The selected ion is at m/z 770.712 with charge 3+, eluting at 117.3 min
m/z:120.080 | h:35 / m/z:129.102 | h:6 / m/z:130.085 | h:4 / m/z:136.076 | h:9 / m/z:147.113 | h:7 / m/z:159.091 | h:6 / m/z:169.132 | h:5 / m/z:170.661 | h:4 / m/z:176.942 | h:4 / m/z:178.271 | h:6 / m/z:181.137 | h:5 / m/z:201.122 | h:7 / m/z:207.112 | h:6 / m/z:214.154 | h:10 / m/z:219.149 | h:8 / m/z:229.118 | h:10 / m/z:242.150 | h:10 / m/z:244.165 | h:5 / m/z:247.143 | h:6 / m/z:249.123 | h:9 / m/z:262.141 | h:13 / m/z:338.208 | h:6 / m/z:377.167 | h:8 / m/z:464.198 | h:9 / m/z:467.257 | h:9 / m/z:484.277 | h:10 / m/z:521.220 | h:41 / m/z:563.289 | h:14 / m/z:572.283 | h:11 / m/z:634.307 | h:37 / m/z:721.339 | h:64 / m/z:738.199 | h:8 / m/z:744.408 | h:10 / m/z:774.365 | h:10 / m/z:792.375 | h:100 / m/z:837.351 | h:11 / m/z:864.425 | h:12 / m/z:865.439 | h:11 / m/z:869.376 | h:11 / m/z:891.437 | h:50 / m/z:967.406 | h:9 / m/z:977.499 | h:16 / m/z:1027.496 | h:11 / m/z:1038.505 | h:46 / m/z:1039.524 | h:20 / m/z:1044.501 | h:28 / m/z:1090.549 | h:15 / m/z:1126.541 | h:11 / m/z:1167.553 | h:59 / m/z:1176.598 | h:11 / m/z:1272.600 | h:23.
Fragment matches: y1 147.11; y2 262.14; y3 377.17; y4 464.20; y5 521.22; y6 634.31; y7 721.34; y8 792.38; y9 891.44; y10 1038.51; y11 1167.55; b2 242.15; b4 484.28; b9 1044.50; b11 1272.60; y1-H2O 129.10; y1-NH3 130.09; y8-H2O 774.37; b3-NH3 338.21; b4-NH3 467.26; b10-NH3 1126.54; a2 214.15; int(SL) 201.12; int(FV-CO) 219.15; int(VE) 229.12; int(FV) 247.14; imm F 120.08
Likeliest peptide: QLLELM(ox)EGNVEFVASLGSDDK
Confidence: almost certain, 99%
Chemical formula: C99H160N24O37S
Calculated mass: 2309.1097 Da
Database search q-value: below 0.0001
Stretches of unproven order: Q1-L2, L3-E4, L5-N9

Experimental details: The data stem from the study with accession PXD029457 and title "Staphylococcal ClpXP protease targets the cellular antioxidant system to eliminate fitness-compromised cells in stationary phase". Taxon: Staphylococcus aureus. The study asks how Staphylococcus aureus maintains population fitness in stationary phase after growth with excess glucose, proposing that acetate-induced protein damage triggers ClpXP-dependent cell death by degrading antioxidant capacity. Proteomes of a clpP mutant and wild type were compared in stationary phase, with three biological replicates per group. The enzyme used for digestion was trypsin. Mass spectrometer used: Orbitrap Fusion Lumos.